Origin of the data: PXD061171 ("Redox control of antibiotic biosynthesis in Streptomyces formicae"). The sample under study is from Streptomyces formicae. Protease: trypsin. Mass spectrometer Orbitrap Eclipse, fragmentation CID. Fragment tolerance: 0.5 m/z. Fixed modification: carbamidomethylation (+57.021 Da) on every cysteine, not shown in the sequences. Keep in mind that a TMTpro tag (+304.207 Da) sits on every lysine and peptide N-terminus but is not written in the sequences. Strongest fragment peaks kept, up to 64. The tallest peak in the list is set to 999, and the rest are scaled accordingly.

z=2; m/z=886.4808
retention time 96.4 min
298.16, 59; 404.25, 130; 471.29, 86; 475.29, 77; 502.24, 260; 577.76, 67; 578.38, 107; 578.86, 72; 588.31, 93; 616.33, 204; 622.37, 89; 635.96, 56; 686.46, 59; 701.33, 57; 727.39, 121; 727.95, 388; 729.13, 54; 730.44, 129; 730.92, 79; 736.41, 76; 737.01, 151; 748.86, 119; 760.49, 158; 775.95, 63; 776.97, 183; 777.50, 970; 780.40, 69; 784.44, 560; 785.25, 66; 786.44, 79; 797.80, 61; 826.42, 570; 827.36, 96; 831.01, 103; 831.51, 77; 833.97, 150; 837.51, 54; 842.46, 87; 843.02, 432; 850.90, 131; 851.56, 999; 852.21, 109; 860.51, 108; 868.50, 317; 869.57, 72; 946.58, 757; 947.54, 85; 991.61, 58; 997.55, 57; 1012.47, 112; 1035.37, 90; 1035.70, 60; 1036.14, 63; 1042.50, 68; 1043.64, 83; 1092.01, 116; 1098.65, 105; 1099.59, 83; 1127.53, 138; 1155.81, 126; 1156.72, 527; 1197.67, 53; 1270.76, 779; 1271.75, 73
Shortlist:
1. VLGSVGEPINPEAW | fairly confident
Molecular formula: C75[13C]7H127N17[15N]2O24
Mass error: -0.4 ppm
Bond coverage: 6 of 13
Cleavage: one end was not made by the enzyme
Identified fragments: {"404.25": "b1", "502.24": "y4", "616.33": "y5", "760.49": "b5", "826.42": "y7", "827.36": "y7 iso1", "946.58": "b7", "947.54": "b7 iso1", "1012.47": "y9", "1043.64": "b8", "1156.72": "b9", "1270.76": "b10", "1271.75": "b10 iso1"}